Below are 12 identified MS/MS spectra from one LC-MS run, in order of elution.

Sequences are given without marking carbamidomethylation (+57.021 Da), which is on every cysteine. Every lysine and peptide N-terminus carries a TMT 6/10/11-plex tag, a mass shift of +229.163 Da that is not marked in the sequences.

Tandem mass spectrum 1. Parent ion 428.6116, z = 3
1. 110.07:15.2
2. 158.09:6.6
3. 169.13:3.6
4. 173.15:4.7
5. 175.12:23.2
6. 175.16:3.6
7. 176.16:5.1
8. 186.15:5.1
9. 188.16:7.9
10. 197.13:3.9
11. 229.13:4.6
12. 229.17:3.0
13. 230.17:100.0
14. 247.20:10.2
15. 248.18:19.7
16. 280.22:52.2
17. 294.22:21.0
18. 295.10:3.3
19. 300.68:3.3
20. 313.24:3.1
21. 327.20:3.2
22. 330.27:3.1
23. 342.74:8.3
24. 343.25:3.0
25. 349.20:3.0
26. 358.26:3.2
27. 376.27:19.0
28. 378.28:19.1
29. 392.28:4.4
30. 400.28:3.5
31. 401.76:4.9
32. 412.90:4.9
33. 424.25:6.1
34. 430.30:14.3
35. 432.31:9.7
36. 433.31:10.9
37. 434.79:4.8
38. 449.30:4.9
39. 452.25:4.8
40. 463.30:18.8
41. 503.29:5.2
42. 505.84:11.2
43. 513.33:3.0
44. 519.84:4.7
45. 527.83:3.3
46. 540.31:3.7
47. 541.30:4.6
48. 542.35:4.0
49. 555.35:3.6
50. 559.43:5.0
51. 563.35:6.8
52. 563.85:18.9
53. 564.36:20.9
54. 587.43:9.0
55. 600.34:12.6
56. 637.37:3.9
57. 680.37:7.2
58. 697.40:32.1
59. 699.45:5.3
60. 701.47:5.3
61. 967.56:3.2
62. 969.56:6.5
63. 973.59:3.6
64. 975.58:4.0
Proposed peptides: {"KPPSGIAR": 0.90}
Backbone bonds with an ion: 7 of 7 | Neutral mass: 1282.813 Da | Residues whose order the peaks leave open: none
Explained peaks: tag ion = 230.17, y7 = 697.40, y1 = 175.12, b1(2+) = 294.22, b5(2+) = 463.30, y6 = 600.34, b1 = 587.43, b2(2+) = 342.74, y7-NH3 = 680.37, y1-NH3 = 158.09, y5 = 503.29, a1 = 559.43, internal PPSGI = 452.25, b4(2+) = 434.79, b6(2+) = 519.84, y2-NH3 = 229.13, y6(2+) = 300.68, y7(2+) = 349.20

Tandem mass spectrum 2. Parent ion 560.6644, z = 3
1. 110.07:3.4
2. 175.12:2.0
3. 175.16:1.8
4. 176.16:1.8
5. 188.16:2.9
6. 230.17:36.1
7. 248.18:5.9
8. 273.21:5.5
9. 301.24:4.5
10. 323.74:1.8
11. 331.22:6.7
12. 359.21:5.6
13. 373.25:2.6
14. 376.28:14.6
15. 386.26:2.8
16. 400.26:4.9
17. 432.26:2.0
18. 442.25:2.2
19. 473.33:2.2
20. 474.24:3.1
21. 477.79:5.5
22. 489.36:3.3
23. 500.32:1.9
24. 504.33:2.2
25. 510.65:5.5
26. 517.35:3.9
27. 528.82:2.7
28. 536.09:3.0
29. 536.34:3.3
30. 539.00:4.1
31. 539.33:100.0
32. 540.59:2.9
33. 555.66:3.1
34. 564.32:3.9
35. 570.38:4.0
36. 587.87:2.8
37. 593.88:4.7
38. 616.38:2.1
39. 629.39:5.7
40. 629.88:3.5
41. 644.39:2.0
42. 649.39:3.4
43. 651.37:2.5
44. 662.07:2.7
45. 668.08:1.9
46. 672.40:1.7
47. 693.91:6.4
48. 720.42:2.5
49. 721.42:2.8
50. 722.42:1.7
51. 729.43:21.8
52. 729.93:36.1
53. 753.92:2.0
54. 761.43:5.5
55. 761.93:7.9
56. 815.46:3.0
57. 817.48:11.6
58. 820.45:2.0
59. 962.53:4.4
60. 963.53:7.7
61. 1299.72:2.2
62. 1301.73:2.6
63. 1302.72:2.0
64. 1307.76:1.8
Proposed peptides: {"EM(+15.99)KPACIK": 0.90}
Backbone bonds with an ion: 7 of 7 | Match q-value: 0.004 | Neutral mass: 1678.971 Da | Residues whose order the peaks leave open: none
Explained peaks: precursor-CH4SO(3+) = 539.33, tag ion = 230.17, y1 = 376.28, y5 = 817.48, a1 = 331.22, b1 = 359.21, y3 = 649.39, y2 = 489.36, y6(2+) = 587.87, y4 = 720.42, b2-CH4SO = 442.25, b3(2+) = 432.26

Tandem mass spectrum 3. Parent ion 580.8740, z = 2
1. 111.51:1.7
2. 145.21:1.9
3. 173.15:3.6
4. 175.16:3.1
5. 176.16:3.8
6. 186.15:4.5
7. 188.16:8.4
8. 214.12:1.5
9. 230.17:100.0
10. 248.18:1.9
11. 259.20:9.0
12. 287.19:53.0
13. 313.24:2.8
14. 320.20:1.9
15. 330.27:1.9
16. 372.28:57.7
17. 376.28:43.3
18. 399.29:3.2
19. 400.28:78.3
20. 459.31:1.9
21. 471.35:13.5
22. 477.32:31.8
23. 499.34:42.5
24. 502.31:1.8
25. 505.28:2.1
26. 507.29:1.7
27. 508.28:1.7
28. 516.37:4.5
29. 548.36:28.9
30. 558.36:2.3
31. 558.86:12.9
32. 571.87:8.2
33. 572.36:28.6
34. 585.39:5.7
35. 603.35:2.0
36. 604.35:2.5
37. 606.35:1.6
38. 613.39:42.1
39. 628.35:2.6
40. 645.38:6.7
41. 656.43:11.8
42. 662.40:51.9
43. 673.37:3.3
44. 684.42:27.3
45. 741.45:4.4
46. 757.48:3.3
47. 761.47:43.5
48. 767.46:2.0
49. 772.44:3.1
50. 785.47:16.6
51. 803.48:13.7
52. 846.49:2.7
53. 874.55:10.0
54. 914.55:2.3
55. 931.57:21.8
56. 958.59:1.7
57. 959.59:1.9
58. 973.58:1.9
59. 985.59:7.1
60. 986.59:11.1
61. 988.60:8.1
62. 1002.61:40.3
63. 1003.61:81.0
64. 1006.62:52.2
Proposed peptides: {"GIVNATK": 0.99}
Backbone bonds with an ion: 6 of 6 | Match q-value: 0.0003 | Source protein: NADH dehydrogenase [ubiquinone] 1 alpha subcomplex subunit 9, mitochondrial (Ndufa9, Q9DC69) | Residues: 248-254 | Neutral mass: 1159.733 Da | Residues whose order the peaks leave open: none
Explained peaks: tag ion = 230.17, b2 = 400.28, a2 = 372.28, b1 = 287.19, y4 = 662.40, y5 = 761.47, y1 = 376.28, b3 = 499.34, b4 = 613.39, y2 = 477.32, y3 = 548.36, precursor-NH3(2+) = 572.36, b5 = 684.42, b6 = 785.47, a3 = 471.35, a5 = 656.43, y6 = 874.55, a1 = 259.20, precursor-H2O(2+) = 571.87, y4-NH3 = 645.38, a4 = 585.39, a6 = 757.48, b6-H2O = 767.46, y2-H2O = 459.31, internal VN = 214.12

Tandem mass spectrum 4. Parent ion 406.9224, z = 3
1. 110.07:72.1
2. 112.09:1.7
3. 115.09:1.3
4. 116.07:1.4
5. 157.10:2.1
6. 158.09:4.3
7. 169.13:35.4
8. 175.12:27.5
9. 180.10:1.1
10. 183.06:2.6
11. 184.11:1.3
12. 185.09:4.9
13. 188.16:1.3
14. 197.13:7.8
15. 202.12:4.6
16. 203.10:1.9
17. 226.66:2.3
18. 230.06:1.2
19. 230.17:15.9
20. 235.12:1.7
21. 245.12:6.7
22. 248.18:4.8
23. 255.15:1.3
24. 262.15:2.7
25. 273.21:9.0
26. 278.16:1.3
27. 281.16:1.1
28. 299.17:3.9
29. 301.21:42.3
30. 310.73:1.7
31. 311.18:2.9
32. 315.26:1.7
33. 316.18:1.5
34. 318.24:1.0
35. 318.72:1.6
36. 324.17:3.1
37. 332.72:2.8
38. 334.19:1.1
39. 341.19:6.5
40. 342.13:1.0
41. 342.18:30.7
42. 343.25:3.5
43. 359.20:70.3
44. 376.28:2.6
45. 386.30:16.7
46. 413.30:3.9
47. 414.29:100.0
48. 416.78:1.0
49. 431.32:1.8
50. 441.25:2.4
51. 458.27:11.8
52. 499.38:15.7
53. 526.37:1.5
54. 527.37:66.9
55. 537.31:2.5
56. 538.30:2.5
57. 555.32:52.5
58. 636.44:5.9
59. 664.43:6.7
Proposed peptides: {"ALLHPVPSR": 0.99}
Backbone bonds with an ion: 8 of 8 | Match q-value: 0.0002 | Source protein: Elongator complex protein 5 (Elp5, Q99L85) | Residues: 266-274 | Neutral mass: 1217.745 Da | Residues whose order the peaks leave open: none
Explained peaks: b2 = 414.29, H immonium = 110.07, y3 = 359.20, b3 = 527.37, y5 = 555.32, b1 = 301.21, internal PV-CO = 169.13, y3-NH3 = 342.18, y1 = 175.12, a2 = 386.30, tag ion = 230.17, a3 = 499.38, y4 = 458.27, a1 = 273.21, internal PV = 197.13, b4 = 664.43, y2-NH3 = 245.12, y3-H2O = 341.19, a4 = 636.44, internal PS = 185.09, y1-NH3 = 158.09, b4(2+) = 332.72, y2 = 262.15, y5-NH3 = 538.30, y5-H2O = 537.31, y4-NH3 = 441.25, internal PS-CO = 157.10, internal HP = 235.12, R-NH3 immonium = 112.09, y5(2+) = 278.16, y3(2+) = 180.10, internal HPV = 334.19

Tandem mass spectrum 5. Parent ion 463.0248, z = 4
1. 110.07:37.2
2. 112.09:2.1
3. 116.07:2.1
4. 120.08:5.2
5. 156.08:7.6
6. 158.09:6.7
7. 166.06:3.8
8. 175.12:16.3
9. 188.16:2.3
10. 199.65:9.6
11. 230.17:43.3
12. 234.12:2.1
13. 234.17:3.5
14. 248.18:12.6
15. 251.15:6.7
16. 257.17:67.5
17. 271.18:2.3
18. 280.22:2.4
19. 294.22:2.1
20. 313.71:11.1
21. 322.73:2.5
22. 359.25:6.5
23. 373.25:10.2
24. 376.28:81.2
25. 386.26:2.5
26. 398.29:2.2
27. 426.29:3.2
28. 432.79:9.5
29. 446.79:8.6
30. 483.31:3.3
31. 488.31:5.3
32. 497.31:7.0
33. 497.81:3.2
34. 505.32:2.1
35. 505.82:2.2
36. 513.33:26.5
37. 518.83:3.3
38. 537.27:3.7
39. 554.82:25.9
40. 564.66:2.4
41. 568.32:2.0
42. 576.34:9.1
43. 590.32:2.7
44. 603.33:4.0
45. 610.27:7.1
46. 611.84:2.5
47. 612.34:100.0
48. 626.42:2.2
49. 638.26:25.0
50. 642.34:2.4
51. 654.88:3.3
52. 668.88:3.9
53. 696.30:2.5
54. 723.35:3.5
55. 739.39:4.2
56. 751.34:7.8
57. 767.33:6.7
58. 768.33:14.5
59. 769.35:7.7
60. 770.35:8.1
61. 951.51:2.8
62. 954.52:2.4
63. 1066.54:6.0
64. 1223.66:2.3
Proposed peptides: {"KGTFTDDLHK": 0.99}
Backbone bonds with an ion: 9 of 9 | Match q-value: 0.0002 | Neutral mass: 1848.070 Da | Residues whose order the peaks leave open: none
Explained peaks: b7(2+) = 612.34, y1 = 376.28, y2(2+) = 257.17, tag ion = 230.17, H immonium = 110.07, y2 = 513.33, b6(2+) = 554.82, y3(2+) = 313.71, b3(2+) = 373.25, b4(2+) = 446.79, b5(2+) = 497.31, internal LH = 251.15, b5-H2O(2+) = 488.31, F immonium = 120.08, b8(2+) = 668.88, b2(2+) = 322.73, b7 = 1223.66, b1(2+) = 294.22

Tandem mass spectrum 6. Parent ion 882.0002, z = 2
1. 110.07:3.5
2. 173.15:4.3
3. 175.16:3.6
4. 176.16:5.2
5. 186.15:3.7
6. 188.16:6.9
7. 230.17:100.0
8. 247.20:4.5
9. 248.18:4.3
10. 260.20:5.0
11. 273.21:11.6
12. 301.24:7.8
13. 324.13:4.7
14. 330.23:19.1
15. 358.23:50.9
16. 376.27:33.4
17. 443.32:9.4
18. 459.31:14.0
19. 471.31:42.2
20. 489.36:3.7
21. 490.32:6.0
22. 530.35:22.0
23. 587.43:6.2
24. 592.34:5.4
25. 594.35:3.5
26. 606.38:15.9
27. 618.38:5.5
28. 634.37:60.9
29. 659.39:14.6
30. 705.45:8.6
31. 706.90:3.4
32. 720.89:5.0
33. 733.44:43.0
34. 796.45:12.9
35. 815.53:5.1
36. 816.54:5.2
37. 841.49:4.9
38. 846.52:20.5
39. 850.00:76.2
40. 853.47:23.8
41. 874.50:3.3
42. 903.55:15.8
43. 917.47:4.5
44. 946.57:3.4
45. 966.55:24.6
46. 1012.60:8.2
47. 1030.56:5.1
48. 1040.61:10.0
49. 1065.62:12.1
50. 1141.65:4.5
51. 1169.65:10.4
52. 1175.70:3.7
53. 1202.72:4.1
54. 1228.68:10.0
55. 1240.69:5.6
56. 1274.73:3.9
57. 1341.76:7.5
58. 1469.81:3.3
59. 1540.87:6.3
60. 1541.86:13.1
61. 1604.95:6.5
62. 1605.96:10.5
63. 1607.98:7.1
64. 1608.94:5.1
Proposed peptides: {"QLYVLGHEAM(+15.99)K": 0.99}
Backbone bonds with an ion: 10 of 10 | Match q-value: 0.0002 | Neutral mass: 1761.986 Da | Residues whose order the peaks leave open: none
Explained peaks: tag ion = 230.17, precursor-CH4SO(2+) = 850.00, b3 = 634.37, b1 = 358.23, b4 = 733.44, b2 = 471.31, y1 = 376.27, y7-CH4SO = 966.55, y6-CH4SO = 853.47, y3-CH4SO = 530.35, b5 = 846.52, a1 = 330.23, a3 = 606.38, b6 = 903.55, y4-CH4SO = 659.39, y2-CH4SO = 459.31, y5-CH4SO = 796.45, y8-CH4SO = 1065.62, b8 = 1169.65, b7 = 1040.61, y9-CH4SO = 1228.68, a2 = 443.32, a4 = 705.45, b9 = 1240.69, y7 = 1030.56, internal GHE = 324.13, a8 = 1141.65, y6 = 917.47, y3 = 594.35, H immonium = 110.07

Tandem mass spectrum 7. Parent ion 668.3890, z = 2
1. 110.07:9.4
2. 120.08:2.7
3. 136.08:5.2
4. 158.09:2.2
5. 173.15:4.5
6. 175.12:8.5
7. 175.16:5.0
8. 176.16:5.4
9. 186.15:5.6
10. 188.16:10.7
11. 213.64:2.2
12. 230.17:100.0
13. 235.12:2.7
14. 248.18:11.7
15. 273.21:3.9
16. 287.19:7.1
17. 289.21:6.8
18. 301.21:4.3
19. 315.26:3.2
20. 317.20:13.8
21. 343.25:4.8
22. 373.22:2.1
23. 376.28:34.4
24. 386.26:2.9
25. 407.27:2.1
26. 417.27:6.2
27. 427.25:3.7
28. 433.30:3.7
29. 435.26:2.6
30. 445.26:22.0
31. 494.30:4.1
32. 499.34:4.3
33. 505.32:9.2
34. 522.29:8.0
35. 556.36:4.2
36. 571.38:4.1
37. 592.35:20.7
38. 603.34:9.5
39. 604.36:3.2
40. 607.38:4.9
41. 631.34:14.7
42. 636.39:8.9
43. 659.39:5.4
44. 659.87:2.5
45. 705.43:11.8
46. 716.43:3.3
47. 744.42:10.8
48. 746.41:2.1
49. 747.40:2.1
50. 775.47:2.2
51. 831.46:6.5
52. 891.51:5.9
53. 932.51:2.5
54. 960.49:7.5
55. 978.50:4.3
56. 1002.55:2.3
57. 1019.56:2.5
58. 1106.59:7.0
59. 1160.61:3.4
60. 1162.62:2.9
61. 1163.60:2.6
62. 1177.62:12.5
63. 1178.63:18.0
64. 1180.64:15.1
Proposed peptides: {"SQWLSEK": 0.99}
Backbone bonds with an ion: 6 of 6 | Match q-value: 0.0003 | Neutral mass: 1334.763 Da | Residues whose order the peaks leave open: none
Explained peaks: tag ion = 230.17, y1 = 376.28, b2 = 445.26, y3 = 592.35, b3 = 631.34, b1 = 317.20, y4 = 705.43, b4 = 744.42, a3 = 603.34, y2 = 505.32, b6 = 960.49, a1 = 289.21, b5 = 831.46, a2 = 417.27, y5 = 891.51, b2-H2O = 427.25, a4 = 716.43, y6 = 1019.56, precursor-NH3(2+) = 659.87, y6-NH3 = 1002.55

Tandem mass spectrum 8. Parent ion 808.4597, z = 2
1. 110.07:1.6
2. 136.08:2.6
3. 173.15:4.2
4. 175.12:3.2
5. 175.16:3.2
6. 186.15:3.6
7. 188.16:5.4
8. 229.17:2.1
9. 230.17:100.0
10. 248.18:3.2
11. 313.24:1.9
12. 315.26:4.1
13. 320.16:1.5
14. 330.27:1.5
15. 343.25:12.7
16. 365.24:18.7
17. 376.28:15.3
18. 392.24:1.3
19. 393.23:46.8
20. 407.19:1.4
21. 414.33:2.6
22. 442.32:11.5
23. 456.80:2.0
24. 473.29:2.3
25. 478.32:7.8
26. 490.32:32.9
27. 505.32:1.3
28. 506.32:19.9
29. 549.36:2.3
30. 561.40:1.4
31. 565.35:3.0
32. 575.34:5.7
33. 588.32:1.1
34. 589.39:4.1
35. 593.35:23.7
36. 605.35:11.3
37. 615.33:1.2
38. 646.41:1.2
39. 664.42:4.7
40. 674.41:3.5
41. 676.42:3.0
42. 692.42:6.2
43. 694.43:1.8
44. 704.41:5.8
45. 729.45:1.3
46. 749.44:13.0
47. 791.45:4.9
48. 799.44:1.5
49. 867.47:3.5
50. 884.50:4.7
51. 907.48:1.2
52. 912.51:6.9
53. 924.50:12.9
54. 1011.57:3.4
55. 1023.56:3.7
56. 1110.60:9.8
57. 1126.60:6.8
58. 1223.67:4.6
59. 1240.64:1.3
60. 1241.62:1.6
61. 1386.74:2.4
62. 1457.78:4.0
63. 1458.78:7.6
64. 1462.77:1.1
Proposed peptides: {"YISVGYVDNK": 0.99}
Backbone bonds with an ion: 9 of 9 | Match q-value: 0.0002 | Neutral mass: 1614.905 Da | Residues whose order the peaks leave open: none
Explained peaks: tag ion = 230.17, b1 = 393.23, y2 = 490.32, b3 = 593.35, b2 = 506.32, a1 = 365.24, y1 = 376.28, b5 = 749.44, y6 = 924.50, y3 = 605.35, y8 = 1110.60, a2 = 478.32, b6 = 912.51, b8 = 1126.60, b4 = 692.42, y4 = 704.41, b3-H2O = 575.34, a4 = 664.42, a6 = 884.50, y9 = 1223.67, y7 = 1023.56, y5 = 867.47, b4-H2O = 674.41, b7 = 1011.57, a3 = 565.35, Y immonium = 136.08, y2-NH3 = 473.29, internal VGY = 320.16, internal SVGY = 407.19, b9 = 1240.64, y3-NH3 = 588.32

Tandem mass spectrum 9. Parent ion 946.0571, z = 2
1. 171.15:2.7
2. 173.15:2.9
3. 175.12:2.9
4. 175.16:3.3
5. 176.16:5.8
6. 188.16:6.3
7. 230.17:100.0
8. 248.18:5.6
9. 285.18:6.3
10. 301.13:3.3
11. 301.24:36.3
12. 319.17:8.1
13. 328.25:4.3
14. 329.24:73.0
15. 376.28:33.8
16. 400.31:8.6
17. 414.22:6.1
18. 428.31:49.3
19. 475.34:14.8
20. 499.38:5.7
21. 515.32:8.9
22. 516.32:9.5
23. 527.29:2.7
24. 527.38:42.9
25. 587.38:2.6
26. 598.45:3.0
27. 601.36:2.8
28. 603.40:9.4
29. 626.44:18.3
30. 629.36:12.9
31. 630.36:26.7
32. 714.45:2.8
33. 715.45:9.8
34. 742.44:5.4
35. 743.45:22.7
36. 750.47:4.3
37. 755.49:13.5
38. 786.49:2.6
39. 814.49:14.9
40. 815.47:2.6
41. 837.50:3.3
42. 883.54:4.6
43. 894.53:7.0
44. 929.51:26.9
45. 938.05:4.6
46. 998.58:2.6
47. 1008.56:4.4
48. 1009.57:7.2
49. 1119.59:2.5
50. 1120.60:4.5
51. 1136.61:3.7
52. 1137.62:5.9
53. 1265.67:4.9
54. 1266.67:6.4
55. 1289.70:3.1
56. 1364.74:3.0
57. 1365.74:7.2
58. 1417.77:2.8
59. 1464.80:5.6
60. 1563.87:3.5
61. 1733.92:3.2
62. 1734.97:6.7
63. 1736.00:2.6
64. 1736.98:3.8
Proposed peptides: {"VVVVEQNGSFQVK": 0.99}
Backbone bonds with an ion: 12 of 12 | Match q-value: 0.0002 | Neutral mass: 1890.100 Da | Residues whose order the peaks leave open: none
Explained peaks: tag ion = 230.17, b1 = 329.24, b2 = 428.31, b3 = 527.38, a1 = 301.24, y1 = 376.28, b4 = 626.44, y2 = 475.34, b5 = 755.49, y3 = 603.40, a2 = 400.31, y6 = 894.53, y9 isotope = 1266.67, a3 = 499.38, y9 = 1265.67, b6 = 883.54, y7 = 1008.56, y4 = 750.47, y5 = 837.50, y10 = 1364.74, a4 = 598.45

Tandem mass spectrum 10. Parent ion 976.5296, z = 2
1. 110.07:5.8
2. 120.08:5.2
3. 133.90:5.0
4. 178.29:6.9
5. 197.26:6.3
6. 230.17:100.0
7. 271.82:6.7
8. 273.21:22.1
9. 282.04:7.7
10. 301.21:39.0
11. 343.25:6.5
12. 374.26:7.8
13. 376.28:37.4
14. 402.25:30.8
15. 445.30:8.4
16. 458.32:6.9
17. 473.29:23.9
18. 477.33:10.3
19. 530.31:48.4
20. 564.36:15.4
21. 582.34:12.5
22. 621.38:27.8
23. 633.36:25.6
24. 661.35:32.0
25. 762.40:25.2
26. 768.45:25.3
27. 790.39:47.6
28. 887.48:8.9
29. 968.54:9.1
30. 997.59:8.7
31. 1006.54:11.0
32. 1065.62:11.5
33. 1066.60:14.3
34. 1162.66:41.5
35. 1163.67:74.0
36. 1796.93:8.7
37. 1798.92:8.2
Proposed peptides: {"ATAGMEPPSLFGSTK": 0.99}
Backbone bonds with an ion: 12 of 14 | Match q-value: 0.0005 | Source protein: Nuclear pore complex protein Nup50 (Nup50, Q9JIH2) | Residues: 215-229 | Neutral mass: 1951.045 Da | Residues whose order the peaks leave open: P8-L10
Explained peaks: tag ion = 230.17, b4 = 530.31, b6 = 790.39, y9 = 1162.66, b1 = 301.21, y1 = 376.28, b5 = 661.35, b2 = 402.25, y4 = 621.38, a5 = 633.36, y5 = 768.45, a6 = 762.40, b3 = 473.29, a1 = 273.21, y3 = 564.36, y8 = 1065.62, y2 = 477.33, a3 = 445.30, a2 = 374.26, F immonium = 120.08

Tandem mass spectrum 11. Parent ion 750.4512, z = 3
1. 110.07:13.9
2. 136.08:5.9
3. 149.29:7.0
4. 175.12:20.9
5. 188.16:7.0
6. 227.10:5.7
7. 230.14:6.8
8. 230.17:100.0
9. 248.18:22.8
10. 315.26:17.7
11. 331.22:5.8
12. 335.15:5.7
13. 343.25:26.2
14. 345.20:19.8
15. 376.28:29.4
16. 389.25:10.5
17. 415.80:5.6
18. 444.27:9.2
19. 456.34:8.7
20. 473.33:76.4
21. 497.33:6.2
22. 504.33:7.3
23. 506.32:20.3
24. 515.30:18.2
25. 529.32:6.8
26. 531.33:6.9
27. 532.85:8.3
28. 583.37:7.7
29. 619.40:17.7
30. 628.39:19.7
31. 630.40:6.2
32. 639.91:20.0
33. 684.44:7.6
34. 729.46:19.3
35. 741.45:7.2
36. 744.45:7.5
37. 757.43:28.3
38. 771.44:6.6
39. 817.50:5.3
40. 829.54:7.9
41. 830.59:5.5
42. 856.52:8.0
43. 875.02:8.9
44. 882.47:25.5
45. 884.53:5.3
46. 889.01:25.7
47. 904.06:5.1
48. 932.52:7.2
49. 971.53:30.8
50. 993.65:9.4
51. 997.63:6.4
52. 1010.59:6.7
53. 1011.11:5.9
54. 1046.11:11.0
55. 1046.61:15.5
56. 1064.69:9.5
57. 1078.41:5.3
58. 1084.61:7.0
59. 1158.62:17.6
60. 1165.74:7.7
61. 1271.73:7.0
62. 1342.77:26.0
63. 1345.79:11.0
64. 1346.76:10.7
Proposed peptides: {"DVALEVDLTAYKPK": 0.99}
Backbone bonds with an ion: 12 of 13 | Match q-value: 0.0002 | Source protein: ESF1 homolog (Esf1, Q3V1V3) | Residues: 476-489 | Neutral mass: 2248.332 Da | Residues whose order the peaks leave open: V6-D7
Explained peaks: tag ion = 230.17, y2 = 473.33, b7 = 971.53, y1 = 376.28, b5 = 757.43, b12(2+) = 889.01, y7(2+) = 639.91, b1 = 345.20, b4 = 628.39, b3 = 515.30, y5 = 1064.69, y4 = 993.65, b2 = 444.27, y5(2+) = 532.85, y6(2+) = 583.37, y6 = 1165.74, precursor-H2O(3+) = 744.45, b8 = 1084.61, y4(2+) = 497.33, Y immonium = 136.08, y3(2+) = 415.80, y3 = 830.59

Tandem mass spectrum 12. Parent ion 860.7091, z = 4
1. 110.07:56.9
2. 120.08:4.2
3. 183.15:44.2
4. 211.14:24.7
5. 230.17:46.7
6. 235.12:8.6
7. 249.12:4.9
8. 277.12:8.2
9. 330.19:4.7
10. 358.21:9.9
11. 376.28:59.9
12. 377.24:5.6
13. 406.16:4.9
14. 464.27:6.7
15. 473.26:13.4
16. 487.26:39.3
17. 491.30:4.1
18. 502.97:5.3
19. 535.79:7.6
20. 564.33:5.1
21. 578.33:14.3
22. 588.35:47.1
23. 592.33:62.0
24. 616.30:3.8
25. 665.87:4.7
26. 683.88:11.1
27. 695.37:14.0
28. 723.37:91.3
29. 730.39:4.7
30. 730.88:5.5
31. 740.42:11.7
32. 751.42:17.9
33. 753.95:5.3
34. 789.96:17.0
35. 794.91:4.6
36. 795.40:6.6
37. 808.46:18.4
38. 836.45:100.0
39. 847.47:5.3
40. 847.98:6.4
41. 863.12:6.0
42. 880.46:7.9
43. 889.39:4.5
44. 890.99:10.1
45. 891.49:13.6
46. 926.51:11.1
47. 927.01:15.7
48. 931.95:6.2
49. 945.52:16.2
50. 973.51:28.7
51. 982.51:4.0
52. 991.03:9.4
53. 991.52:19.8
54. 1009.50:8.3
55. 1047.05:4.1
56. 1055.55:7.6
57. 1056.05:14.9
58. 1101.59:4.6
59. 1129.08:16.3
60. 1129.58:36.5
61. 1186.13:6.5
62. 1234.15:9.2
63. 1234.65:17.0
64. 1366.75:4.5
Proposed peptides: {"FSQMLHPIFEEASDVIKEEYPDK": 0.99}
Backbone bonds with an ion: 22 of 22 | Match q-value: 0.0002 | Source protein: Endoplasmic reticulum resident protein 44 (Erp44, Q9D1Q6) | Residues: 60-82 | Neutral mass: 3438.807 Da | Residues whose order the peaks leave open: none
Explained peaks: b5 = 836.45, b4 = 723.37, b3 = 592.33, y1 = 376.28, H immonium = 110.07, y3 = 588.35, tag ion = 230.17, internal PI-CO = 183.15, b6(2+) = 487.26, y15(2+) isotope = 1129.58, b6 = 973.51, internal PI = 211.14, y13(2+) isotope = 991.52, a5 = 808.46, y4 = 751.42, y17(2+) isotope = 1234.65, y9(2+) = 789.96, y15(2+) = 1129.08, a6 = 945.52, y12(2+) isotope = 927.01, y14(2+) isotope = 1056.05, a4 = 695.37, y11(2+) isotope = 891.49, y8(2+) = 740.42, y12(2+) = 926.51, y7(2+) = 683.88, y11(2+) = 890.99, internal PIF = 358.21, y13(2+) = 991.03, y17(2+) = 1234.15, internal HP = 235.12, y6 = 1009.50, internal FE = 277.12, y5 = 880.46, b7(2+) = 535.79, y14(2+) = 1055.55, b2 = 464.27, b11(2+) isotope = 795.40, y10(2+) isotope = 847.98, b1 = 377.24, b10(2+) isotope = 730.88, y10(2+) = 847.47, a3 = 564.33, internal FEE = 406.16, internal FE-CO = 249.12, b9(2+) = 665.87, b10(2+) = 730.39, b11(2+) = 794.91, y7 = 1366.75, F immonium = 120.08, y2 = 491.30, y13-NH3(2+) = 982.51

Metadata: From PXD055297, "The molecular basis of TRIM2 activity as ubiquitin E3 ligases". Organisms in this study: Homo sapiens and Mus musculus. Conditions of this sample: method: TMT isobaric labelling, high pH reversed-phase fractionation, nanoLC-MS/MS DDA; fraction: fraction 3. Enzymatic digestion was performed using trypsin. Fragmentation by HCD.